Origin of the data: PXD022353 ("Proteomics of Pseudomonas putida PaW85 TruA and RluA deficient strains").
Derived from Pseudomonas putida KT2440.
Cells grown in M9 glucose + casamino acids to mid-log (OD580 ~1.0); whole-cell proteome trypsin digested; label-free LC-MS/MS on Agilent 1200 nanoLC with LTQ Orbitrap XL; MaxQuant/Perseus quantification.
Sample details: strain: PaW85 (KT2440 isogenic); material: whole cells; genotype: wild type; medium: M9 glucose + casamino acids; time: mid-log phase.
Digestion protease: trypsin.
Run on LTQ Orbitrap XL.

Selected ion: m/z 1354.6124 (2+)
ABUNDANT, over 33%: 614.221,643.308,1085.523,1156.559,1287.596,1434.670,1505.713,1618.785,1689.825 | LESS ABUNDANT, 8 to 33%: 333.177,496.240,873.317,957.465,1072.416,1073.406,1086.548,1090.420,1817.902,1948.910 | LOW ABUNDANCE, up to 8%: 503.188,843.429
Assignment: EQMNEQMQALAFMAGANSIFYGEK 99%
PTMs: none; Elemental formula: C117H178N30O38S3; Mass error: +0.8 ppm; Intensity explained: 99%; Bonds covered: 15 of 23; Taxon: Pseudomonas putida; Residues the ladder does not order: E1-N4, E5-Q6, G15-A16, S18-I19, G22-K24
Fragment assignments: 333.177 = y(3); 496.240 = y(4); 503.188 = b(4); 614.221 = b(5)-18; 643.308 = y(5); 843.429 = y(7); 873.317 = b(7)-18; 957.465 = y(8); 1072.416 = b(9)-18; 1073.406 = b(9)-17; 1085.523 = y(10); 1090.420 = b(9); 1156.559 = y(11); 1287.596 = y(12); 1434.670 = y(13); 1505.713 = y(14); 1618.785 = y(15); 1689.825 = y(16); 1817.902 = y(17); 1948.910 = y(18)